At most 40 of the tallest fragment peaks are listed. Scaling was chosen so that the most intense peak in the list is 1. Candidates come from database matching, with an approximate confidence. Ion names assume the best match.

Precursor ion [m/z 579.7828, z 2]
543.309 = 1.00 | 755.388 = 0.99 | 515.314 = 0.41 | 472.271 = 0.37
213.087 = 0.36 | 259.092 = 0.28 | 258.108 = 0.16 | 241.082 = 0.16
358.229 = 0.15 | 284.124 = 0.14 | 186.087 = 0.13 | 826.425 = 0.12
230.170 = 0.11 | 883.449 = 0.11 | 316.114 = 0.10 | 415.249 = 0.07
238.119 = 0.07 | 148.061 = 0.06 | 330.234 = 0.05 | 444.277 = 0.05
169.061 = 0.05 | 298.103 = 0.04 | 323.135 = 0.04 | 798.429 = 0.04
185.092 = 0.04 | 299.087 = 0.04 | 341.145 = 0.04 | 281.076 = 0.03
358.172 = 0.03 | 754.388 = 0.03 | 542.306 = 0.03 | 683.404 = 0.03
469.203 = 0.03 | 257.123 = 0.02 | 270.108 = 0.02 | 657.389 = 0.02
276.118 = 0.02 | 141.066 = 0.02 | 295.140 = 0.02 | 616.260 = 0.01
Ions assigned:
148.061 y1
276.118 y2
616.260 y6
358.229 b1
415.249 b2
472.271 b3
543.309 b4
755.388 b6
826.425 b7
883.449 b8
258.108 y2-H2O
259.092 y2-NH3
316.114 y3-NH3
330.234 a1
444.277 a3
515.314 a4
798.429 a7
185.092 internal PD-CO
186.087 internal GQ
213.087 internal PD
257.123 internal AGQ
284.124 internal APD
341.145 internal GAPD
469.203 internal PDAGQ
230.170 whole tag
Possible peptides:
1. (tmt)-QGGAPDAGQE (0.99)
PTMs: a TMT 6/10/11-plex tag on the N-terminus
Calculated mass: 1157.5516 Da
Bonds covered: 8 of 9
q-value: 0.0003
Protein: T-complex protein 1 subunit gamma (CCT3, P49368)
Neutral mass: 1157.551 Da
Order not fixed by the main ion series: P5-D6

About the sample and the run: The sample derives from Homo sapiens. Experimental condition: material: lung tissue; clinical group: never-smoker lung adenocarcinoma without EGFR or ALK alteration; extract: tryptic peptides, high-pH reversed-phase fraction, global proteome; fraction: 21. Protein cleavage by trypsin. Instrument: Q Exactive (fragmentation by HCD).